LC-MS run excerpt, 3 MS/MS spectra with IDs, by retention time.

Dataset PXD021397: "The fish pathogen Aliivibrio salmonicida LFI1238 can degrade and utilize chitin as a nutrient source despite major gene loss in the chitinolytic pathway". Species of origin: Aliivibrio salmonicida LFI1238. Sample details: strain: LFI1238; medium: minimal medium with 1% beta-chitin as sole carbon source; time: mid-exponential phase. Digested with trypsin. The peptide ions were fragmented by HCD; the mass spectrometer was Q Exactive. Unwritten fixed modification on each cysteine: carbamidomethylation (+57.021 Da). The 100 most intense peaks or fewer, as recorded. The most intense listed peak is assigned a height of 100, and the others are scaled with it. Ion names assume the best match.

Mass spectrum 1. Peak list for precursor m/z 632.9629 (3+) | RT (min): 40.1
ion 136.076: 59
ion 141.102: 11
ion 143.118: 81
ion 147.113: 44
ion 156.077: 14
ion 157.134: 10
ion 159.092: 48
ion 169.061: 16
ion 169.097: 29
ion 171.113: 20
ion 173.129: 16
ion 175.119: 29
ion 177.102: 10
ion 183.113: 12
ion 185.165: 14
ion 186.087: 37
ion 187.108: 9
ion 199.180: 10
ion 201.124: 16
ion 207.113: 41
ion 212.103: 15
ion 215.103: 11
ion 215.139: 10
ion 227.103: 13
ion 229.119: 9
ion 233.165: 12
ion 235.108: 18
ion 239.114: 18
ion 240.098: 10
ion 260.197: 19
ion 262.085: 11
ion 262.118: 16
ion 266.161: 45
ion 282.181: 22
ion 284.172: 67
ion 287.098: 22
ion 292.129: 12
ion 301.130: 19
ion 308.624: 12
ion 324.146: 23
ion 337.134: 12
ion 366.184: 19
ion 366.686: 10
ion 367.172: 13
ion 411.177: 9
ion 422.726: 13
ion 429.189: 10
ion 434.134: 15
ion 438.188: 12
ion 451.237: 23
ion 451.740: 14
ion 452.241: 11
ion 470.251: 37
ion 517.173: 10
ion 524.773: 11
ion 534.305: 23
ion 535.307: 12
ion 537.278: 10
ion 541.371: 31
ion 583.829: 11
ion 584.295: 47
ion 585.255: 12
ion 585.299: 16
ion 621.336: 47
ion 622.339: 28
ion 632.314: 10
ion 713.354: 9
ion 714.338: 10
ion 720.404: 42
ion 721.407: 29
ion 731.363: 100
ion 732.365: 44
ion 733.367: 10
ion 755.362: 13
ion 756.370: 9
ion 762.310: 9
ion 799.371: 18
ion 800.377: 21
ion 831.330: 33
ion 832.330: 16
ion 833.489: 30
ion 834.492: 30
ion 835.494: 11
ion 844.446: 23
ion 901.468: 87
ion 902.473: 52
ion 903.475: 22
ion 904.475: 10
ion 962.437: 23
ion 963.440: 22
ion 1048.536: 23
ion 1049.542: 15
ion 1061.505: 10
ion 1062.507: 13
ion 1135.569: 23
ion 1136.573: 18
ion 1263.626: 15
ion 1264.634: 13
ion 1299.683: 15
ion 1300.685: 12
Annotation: 147.11 y1; 284.17 y2; 470.25 y3; 584.30 y4; 731.36 y5; 366.18 y5++; 844.45 y6; 422.73 y6++; 901.47 y7; 451.24 y7++; 1048.54 y8; 524.77 y8++; 1135.57 y9; 1263.63 y11; 215.10 b2; 762.31 b8; 266.16 y2-H2O; 452.24 y3-H2O; 714.34 y5-NH3; 831.33 b9-H2O; 187.11 a2; 287.10 internal N[+0.9840]GN; 292.13 internal SFG; 434.13 internal N[+0.9840]GNM[+15.9949]; 438.19 internal NWH; 585.26 internal FNWH; 159.09 immonium W; 366.69 y5++ 13C; 451.74 y7++ 13C; 585.30 y4 13C; 732.37 y5 13C; 733.37 y5 13C2; 832.33 b9-H2O 13C; 902.47 y7 13C; 903.48 y7 13C2; 904.48 y7 13C3; 1049.54 y8 13C; 1136.57 y9 13C; 1264.63 y11 13C
Top candidate: VN[+0.9840]GNM[+15.9949]TGASFGLFNWHK (very high)
Calculated mass: 1895.8625 Da
Error: +2.3 ppm
Species: Aliivibrio salmonicida

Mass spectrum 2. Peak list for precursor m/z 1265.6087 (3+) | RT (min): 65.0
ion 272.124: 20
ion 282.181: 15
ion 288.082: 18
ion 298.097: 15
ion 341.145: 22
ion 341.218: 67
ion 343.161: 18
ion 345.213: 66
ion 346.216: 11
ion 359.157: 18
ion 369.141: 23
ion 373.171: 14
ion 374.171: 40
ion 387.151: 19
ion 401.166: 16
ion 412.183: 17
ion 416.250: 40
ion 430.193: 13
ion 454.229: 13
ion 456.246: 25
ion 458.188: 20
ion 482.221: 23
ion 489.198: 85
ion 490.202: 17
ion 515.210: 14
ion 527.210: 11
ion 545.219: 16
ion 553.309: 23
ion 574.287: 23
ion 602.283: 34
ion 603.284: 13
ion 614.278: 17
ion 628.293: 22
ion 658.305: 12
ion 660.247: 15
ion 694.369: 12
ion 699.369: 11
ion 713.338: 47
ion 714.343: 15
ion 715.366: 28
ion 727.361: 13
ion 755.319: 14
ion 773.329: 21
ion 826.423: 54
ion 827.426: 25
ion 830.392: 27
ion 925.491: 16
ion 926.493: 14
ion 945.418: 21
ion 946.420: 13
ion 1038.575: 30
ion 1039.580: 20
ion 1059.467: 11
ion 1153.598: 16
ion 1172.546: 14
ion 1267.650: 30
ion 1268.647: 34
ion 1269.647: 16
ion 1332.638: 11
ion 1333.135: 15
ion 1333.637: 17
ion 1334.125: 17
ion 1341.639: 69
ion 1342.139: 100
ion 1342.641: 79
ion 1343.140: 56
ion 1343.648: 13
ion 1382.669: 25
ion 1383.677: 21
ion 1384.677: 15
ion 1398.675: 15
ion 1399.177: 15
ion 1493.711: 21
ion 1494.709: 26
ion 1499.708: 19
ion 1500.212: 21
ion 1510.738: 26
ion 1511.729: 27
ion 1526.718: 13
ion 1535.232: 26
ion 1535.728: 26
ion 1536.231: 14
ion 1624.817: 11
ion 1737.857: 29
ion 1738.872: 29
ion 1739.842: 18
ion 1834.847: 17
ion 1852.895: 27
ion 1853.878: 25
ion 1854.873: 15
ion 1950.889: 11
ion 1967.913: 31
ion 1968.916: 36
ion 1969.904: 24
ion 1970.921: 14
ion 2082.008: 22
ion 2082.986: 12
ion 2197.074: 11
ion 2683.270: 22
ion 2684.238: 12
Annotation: 345.21 y3; 416.25 y4; 553.31 y5; 713.34 y6; 826.42 y7; 925.49 y8; 1038.58 y9; 1153.60 y10; 1267.65 y11; 1382.67 y12; 1510.74 y13; 1737.86 y15; 1852.90 y16; 1967.91 y17; 1341.64 y23++; 341.22 b3; 456.25 b4; 628.29 b6; 727.36 b7; 1493.71 y13-NH3; 1950.89 y17-NH3; 1332.64 y23-H2O++; 699.37 a7; 272.12 internal N[+0.9840]GV; 288.08 internal DN[+0.9840]G; 343.16 internal DNI; 373.17 internal VASD; 374.17 internal PFE; 387.15 internal DN[+0.9840]GV; 401.17 internal IDN[+0.9840]G; 458.19 internal IDDN; 482.22 internal LCHA; 489.20 internal PFED; 602.28 internal PFEDL; 715.37 internal PFEDLI; 346.22 y3 13C; 490.20 internal PFED 13C; 603.28 internal PFEDL 13C; 714.34 y6 13C; 827.43 y7 13C; 926.49 y8 13C; 1039.58 y9 13C; 1268.65 y11 13C; 1269.65 y11 13C2; 1333.14 y23-H2O++ 13C; 1333.64 y23-H2O++ 13C2; 1342.14 y23++ 13C; 1342.64 y23++ 13C2; 1343.14 y23++ 13C3; 1383.68 y12 13C; 1384.68 y12 13C2; 1494.71 y13-NH3 13C; 1511.73 y13 13C; 1738.87 y15 13C; 1968.92 y17 13C; 1969.90 y17 13C2; 1970.92 y17 13C3
Top candidate: NIIDN[+0.9840]GVASDIPFEDLIDDNIQDNDLVLCHAPTK (very high)
Calculated mass: 3793.7993 Da
Error: +1.3 ppm
Species: Aliivibrio salmonicida

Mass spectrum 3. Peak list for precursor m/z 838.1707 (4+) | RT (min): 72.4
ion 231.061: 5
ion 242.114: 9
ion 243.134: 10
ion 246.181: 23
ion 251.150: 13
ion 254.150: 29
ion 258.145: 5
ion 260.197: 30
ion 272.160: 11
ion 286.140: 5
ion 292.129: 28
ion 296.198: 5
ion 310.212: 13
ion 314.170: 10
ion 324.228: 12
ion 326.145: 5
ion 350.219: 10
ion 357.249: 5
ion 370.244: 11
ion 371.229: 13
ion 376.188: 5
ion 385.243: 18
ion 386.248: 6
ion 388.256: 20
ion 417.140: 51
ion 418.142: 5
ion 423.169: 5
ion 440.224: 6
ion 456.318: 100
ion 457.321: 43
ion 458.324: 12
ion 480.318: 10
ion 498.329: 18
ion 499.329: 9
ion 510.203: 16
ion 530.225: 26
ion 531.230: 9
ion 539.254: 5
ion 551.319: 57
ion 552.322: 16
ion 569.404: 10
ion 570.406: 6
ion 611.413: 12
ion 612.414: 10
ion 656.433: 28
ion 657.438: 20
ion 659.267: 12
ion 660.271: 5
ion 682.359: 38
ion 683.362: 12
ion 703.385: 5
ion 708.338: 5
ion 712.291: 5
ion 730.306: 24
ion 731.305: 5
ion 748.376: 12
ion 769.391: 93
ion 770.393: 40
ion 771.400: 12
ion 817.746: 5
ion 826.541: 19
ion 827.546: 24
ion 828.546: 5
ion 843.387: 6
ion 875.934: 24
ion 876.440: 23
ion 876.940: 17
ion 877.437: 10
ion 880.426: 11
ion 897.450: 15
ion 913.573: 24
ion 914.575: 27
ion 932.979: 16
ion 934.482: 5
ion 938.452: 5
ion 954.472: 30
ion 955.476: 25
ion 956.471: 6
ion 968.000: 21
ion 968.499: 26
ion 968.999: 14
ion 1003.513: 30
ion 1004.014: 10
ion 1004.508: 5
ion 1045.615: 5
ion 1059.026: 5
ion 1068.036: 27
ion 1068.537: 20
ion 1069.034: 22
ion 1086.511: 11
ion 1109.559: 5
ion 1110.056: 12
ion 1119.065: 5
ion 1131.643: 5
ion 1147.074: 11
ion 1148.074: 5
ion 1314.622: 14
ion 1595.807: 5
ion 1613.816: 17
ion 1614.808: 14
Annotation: 260.20 y2; 388.26 y3; 551.32 y4; 682.36 y5; 769.39 y6; 897.45 y7; 954.47 y8; 231.06 b2; 417.14 b3; 530.23 b4; 659.27 b5; 730.31 b6; 843.39 b7; 1086.51 b9; 1314.62 b11; 708.34 b12++; 1613.82 b14; 875.93 b15++; 968.00 b17++; 1003.51 b18++; 1068.04 b19++; 1147.07 b21++; 817.75 b23+++; 370.24 y3-H2O; 371.23 y3-NH3; 880.43 y7-NH3; 440.22 y7-H2O++; 712.29 b6-H2O; 1595.81 b14-H2O; 1059.03 b19-H2O++; 1109.56 b20-H2O++; 1110.06 b20-NH3++; 243.13 internal LE; 251.15 internal HL; 292.13 internal YQ; 314.17 internal LEA; 350.22 internal VHL; 423.17 internal MYQ; 510.20 internal QSMY; 418.14 b3 13C; 531.23 b4 13C; 552.32 y4 13C; 660.27 b5 13C; 683.36 y5 13C; 731.31 b6 13C; 770.39 y6 13C; 771.40 y6 13C2; 876.44 b15++ 13C; 876.94 b15++ 13C2; 877.44 b15++ 13C3; 955.48 y8 13C; 956.47 y8 13C2; 968.50 b17++ 13C; 969.00 b17++ 13C2; 1004.01 b18++ 13C; 1004.51 b18++ 13C2; 1068.54 b19++ 13C; 1069.03 b19++ 13C2; 1614.81 b14 13C
Top candidate: DDWLEALKDIDTVVHLAAETGTGQSMYQIK via the M+2 peak (very high)
Calculated mass: 3346.6391 Da
Species: Aliivibrio salmonicida